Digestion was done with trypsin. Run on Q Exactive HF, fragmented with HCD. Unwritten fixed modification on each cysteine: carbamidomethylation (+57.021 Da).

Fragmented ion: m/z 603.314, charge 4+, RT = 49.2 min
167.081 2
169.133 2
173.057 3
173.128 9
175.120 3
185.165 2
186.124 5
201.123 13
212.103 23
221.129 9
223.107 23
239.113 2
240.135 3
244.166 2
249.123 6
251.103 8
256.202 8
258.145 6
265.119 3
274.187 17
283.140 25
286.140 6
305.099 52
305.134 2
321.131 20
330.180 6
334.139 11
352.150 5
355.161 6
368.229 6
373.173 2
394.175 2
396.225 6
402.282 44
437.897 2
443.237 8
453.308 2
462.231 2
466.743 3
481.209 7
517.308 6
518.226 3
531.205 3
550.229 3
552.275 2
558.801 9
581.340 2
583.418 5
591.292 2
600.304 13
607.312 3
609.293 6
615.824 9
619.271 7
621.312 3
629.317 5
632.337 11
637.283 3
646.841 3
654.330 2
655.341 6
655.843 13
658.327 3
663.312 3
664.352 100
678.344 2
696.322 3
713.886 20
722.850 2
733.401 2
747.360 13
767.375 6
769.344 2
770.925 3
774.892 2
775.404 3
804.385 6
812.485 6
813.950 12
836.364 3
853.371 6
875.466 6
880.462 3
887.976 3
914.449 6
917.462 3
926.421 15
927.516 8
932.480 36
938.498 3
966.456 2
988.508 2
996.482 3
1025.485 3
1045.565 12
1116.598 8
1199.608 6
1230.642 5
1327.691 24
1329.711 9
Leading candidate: DGISYTFSIVPNALGKDDDVRK - 99%
PTMs: none
Chemical formula: C106H168N28O36
Share of listed intensity explained: 64%
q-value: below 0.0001
Neutral mass: 2409.227 Da
Peak labels: {"402.282": "y3", "517.308": "y4", "632.337": "y5", "747.360": "y6", "875.466": "y7", "932.480": "y8", "466.743": "y8 2+", "1045.565": "y9", "1116.598": "y10", "558.801": "y10 2+", "1230.642": "y11", "615.824": "y11 2+", "1327.691": "y12", "664.352": "y12 2+", "443.237": "y12 3+", "713.886": "y13 2+", "813.950": "y15 2+", "173.057": "b2", "286.140": "b3", "373.173": "b4", "637.283": "b6", "607.312": "y11-NH3 2+", "655.341": "y12-H2O 2+", "655.843": "y12-NH3 2+", "355.161": "b4-H2O", "518.226": "b5-H2O", "619.271": "b6-H2O", "853.371": "b8-H2O", "966.456": "b9-H2O", "258.145": "a3", "173.128": "internal IS-CO", "186.124": "internal GK", "201.123": "internal IS", "212.103": "internal PN", "221.129": "internal TF-CO", "223.107": "internal SY-CO", "249.123": "internal TF", "251.103": "internal SY", "265.119": "internal YT", "283.140": "internal PNA", "334.139": "internal SYT-H2O", "352.150": "internal SYT", "396.225": "internal PNAL", "581.340": "internal PNALGK"}